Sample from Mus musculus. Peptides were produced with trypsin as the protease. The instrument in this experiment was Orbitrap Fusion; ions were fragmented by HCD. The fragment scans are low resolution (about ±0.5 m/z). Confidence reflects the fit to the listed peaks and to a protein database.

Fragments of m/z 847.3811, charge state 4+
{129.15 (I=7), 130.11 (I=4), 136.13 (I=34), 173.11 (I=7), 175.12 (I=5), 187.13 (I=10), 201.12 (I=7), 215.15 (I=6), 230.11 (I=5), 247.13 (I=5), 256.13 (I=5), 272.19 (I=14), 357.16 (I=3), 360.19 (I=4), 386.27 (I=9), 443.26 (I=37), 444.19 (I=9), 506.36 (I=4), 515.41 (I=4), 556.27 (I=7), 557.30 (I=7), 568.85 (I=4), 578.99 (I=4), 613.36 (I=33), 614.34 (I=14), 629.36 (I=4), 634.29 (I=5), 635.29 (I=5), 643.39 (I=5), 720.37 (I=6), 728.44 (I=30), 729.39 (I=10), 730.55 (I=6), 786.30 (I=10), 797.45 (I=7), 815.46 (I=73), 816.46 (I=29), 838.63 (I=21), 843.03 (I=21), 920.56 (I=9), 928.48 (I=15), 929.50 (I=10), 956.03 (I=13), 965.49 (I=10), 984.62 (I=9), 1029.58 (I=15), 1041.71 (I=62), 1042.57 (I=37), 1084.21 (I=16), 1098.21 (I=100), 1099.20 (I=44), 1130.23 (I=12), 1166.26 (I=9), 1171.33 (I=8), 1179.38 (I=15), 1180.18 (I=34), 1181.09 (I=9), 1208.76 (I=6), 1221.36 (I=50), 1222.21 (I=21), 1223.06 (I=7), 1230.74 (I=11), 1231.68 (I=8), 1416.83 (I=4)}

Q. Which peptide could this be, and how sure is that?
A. SLCSEDHDGYYTTTHEAGNLYTLSDGLGNPR [99%]

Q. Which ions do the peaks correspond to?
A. b20^2 (1098.21); y8 (815.46); b19^2 (1041.71); y4 (443.26); Imm-Y (136.13); y6 (613.36); y7 (728.44); y8+i (816.46); precursor-H2O^4 (843.03); y9 (928.48); b21^2 (1179.38); y10 (1029.58); y6+i (614.34); y2 (272.19); b17^2 (956.03); y9+i (929.50); y7+i (729.39); y3 (386.27); b18^2 (984.62); b16^2 (920.56); y5 (556.27); y8-H2O (797.45); b2 (201.12); a2 (173.11); y1 (175.12); b6 (635.29); y10^2 (515.41)

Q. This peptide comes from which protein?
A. NHS-like protein 1 (Nhsl1, Q8CAF4), residues 597 to 627.

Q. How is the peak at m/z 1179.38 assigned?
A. m/z 1179.38 is labelled b21^2, which refers to the first 21 residues (SLCSEDHDGYYTTTHEAGNLY), charge 2+.

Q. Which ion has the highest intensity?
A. m/z 1098.21 is due to b20^2, that is, the first 20 residues (SLCSEDHDGYYTTTHEAGNL), charge 2+.

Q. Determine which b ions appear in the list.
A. b2, b6, b16, b17, b18, b19, b20 and b21.